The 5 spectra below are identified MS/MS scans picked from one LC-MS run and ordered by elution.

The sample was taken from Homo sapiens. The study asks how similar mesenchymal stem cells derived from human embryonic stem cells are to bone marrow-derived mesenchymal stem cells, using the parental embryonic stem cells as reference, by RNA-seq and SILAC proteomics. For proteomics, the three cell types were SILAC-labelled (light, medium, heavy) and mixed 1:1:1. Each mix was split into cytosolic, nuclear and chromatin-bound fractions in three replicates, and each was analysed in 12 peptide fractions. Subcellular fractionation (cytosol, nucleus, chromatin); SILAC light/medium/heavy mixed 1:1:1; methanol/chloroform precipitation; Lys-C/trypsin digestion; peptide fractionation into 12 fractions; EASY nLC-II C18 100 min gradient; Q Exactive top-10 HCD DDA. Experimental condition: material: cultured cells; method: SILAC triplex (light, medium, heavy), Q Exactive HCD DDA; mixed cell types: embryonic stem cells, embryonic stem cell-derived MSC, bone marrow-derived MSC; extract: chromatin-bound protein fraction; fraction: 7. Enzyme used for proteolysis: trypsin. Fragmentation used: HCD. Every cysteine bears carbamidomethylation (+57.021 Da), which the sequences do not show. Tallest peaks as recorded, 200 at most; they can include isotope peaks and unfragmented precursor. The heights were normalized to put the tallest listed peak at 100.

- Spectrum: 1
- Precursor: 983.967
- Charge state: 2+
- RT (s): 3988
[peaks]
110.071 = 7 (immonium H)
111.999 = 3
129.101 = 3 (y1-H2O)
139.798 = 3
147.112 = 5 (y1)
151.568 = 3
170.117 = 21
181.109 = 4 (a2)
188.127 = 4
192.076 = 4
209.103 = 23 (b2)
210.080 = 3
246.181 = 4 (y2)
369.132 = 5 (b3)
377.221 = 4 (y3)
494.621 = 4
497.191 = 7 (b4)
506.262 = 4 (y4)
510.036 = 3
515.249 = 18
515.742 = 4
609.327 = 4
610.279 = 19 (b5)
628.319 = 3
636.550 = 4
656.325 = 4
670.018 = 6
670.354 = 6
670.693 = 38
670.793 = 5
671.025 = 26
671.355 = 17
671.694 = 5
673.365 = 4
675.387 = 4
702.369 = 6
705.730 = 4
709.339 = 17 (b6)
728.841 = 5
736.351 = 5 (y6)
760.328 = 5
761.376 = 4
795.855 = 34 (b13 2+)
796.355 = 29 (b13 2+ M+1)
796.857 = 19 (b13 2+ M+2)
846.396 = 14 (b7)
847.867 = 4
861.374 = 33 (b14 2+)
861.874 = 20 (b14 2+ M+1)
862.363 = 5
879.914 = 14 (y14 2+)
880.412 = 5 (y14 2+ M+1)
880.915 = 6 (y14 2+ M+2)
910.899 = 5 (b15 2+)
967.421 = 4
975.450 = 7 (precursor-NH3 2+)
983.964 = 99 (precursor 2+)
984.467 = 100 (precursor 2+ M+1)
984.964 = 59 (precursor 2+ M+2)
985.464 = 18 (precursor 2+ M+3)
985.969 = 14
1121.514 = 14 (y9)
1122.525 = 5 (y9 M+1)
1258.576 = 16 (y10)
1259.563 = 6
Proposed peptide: AHCQLVHHFTTEEMVK
Chance of being right: 99%
Intensity explained: 70%
Protein's organism: Homo sapiens

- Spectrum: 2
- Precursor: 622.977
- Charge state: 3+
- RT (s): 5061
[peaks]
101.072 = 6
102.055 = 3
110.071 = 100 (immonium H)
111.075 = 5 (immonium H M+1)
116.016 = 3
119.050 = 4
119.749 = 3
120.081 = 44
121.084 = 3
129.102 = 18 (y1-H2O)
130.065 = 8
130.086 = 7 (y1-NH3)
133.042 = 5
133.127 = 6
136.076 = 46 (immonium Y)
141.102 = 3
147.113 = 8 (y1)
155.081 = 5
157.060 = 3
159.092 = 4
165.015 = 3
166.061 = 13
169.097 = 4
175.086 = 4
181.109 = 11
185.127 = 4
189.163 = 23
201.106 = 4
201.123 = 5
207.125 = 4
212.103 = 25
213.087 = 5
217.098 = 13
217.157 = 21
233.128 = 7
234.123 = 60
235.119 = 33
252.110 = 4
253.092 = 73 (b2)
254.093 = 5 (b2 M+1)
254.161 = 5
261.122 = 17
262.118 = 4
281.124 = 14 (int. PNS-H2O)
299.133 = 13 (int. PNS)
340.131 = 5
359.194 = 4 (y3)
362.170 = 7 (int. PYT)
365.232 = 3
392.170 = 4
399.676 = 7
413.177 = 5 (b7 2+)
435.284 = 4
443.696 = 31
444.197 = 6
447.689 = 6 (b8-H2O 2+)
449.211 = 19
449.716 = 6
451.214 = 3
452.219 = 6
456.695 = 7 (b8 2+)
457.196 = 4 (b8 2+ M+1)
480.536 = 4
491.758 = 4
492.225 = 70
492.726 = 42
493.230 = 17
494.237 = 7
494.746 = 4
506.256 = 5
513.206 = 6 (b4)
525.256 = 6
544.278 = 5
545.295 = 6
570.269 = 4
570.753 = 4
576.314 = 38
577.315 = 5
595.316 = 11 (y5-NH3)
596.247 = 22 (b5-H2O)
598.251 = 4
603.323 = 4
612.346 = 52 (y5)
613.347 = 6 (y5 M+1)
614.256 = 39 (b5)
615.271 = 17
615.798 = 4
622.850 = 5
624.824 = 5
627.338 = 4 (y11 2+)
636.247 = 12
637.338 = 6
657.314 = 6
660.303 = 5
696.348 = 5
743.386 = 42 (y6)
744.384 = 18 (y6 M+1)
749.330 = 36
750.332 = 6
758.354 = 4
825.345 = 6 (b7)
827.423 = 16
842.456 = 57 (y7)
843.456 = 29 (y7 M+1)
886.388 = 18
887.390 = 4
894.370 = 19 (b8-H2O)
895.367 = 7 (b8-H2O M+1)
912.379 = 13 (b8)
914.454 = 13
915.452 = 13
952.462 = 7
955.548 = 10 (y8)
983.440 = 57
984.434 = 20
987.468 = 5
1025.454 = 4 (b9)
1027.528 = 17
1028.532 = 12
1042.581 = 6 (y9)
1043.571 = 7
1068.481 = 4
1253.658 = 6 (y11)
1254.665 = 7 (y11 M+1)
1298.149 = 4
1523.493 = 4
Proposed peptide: HDPYTPNSLVMPRPDK
Chance of being right: 99%
Intensity explained: 40%
Protein's organism: Homo sapiens

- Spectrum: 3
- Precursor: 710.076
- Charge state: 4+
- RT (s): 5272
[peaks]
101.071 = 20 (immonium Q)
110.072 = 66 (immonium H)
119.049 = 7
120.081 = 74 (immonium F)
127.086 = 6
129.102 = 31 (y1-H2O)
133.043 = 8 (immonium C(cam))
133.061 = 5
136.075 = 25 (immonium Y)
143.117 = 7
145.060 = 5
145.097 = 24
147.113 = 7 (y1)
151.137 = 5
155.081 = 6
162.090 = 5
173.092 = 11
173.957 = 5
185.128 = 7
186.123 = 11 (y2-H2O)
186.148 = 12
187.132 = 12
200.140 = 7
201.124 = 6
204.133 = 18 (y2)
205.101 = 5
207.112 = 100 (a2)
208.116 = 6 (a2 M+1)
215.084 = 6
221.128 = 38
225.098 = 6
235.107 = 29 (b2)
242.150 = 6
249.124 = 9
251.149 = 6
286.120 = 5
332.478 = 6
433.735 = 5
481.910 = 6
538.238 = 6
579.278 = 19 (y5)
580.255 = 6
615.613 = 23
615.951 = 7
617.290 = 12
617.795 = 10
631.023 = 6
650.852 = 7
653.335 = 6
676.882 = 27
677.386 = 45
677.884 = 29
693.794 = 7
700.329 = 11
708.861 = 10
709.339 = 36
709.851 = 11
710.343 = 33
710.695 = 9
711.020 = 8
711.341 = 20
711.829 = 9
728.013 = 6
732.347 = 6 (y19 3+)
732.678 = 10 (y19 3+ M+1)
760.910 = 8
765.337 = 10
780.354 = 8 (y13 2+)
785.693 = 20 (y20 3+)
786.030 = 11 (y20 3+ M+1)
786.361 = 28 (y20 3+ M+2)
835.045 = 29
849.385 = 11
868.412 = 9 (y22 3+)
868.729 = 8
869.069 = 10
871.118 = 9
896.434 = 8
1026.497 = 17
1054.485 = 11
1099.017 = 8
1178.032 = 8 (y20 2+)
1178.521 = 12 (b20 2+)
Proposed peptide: SFTFCSGLIQHQQNHTDEKPYDGK
Chance of being right: 90%
Intensity explained: 43%
Protein's organism: Homo sapiens

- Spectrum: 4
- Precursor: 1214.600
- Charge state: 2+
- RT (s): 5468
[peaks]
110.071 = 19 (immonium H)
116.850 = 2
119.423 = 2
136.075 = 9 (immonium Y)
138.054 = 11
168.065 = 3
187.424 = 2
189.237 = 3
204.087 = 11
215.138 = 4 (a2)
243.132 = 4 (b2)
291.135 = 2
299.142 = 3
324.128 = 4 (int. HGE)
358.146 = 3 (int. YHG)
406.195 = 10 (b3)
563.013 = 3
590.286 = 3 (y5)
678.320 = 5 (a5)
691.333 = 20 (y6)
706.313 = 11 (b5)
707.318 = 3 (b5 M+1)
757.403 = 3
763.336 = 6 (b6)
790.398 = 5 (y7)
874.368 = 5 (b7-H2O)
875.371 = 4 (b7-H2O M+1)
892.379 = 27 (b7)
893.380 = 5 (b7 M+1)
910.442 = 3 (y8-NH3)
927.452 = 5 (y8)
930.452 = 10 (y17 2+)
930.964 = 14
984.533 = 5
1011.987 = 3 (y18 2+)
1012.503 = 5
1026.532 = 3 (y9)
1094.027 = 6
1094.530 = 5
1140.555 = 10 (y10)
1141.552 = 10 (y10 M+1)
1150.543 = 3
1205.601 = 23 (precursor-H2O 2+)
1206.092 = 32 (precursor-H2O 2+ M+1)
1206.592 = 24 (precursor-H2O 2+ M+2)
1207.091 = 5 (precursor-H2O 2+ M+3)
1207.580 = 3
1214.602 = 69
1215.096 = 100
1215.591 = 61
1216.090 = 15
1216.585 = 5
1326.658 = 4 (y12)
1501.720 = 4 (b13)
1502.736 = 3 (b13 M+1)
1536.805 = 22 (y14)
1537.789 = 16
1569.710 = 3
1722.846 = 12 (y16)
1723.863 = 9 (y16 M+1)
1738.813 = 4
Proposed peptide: EIYYHGEPISVNVHVTNNTNK
Chance of being right: 99%
Intensity explained: 48%
Protein's organism: Homo sapiens

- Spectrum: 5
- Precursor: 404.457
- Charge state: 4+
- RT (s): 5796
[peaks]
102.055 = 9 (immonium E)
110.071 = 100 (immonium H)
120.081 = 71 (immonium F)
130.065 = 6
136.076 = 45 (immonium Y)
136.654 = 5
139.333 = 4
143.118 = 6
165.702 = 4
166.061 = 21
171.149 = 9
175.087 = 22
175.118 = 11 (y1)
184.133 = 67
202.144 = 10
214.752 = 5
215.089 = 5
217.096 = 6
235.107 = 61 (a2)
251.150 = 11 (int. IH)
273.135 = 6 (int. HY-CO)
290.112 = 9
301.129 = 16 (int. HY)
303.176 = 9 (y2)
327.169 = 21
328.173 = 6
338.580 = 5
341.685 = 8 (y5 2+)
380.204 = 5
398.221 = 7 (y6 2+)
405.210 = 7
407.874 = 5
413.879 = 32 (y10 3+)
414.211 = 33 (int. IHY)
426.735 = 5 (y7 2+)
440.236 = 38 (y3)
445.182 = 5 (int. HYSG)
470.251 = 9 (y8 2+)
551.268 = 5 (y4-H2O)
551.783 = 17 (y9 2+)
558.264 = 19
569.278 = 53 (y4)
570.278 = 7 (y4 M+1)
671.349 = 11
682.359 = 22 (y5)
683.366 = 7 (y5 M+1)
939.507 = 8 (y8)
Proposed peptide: DFIHYSGLIEHQR
Chance of being right: 99%
Intensity explained: 70%
Protein's organism: Homo sapiens